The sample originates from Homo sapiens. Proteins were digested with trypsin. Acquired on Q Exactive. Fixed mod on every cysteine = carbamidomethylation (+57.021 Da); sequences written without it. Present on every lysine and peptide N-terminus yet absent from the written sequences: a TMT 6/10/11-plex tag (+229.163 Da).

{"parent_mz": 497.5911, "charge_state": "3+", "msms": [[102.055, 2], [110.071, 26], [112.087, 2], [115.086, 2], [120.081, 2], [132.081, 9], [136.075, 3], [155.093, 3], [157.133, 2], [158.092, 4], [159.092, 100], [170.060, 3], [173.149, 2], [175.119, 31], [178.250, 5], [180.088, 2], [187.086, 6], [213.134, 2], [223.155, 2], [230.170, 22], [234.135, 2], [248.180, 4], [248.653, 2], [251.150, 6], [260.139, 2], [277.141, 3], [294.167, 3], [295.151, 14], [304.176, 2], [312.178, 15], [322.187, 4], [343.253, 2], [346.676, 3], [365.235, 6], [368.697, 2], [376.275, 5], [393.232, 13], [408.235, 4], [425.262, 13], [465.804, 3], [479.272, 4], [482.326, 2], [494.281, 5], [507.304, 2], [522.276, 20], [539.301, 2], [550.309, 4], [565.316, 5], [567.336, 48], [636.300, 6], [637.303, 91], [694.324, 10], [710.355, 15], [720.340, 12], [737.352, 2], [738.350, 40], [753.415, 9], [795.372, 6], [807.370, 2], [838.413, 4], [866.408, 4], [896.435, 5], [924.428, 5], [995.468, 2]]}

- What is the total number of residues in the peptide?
  The peptide has 10 residues.

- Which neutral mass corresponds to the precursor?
  (m/z − 1.00728) × 3 = 1489.751 Da.

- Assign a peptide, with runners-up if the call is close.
  YEDTWAALHR
ID confidence: very strong

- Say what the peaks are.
  imm. E (102.055); imm. H (110.071); imm. R-NH3 (112.087); imm. Y (136.075); y1-NH3 (158.092); imm. W (159.092); y1 (175.119); y3²⁺ (213.134); internal LH-CO (223.155); cleaved tag (230.170); y4²⁺ (248.653); internal LH (251.150); y2-H2O (294.167); y2-NH3 (295.151); y2 (312.178); internal ALH (322.187); a1 (365.235); y6-NH3²⁺ (368.697); b1 (393.232); y3-NH3 (408.235); y3 (425.262); y4-NH3 (479.272); a2 (494.281); b2 (522.276); y5-NH3 (550.309); y5 (567.336); b3 (637.303); a4 (710.355); b4-H2O (720.340); b4 (738.350); y6 (753.415); a5 (896.435); b5 (924.428); b6 (995.468)

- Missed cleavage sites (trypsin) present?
  Count: 0.

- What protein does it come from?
  Dysbindin (DTNBP1, Q96EV8), residues 55 to 64.

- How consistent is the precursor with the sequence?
  Theoretical m/z = 497.5912, thus error = -0.1 ppm.

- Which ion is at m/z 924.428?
  Peak m/z 924.428 -> b5: the first 5 residues (YEDTW), charge 1+.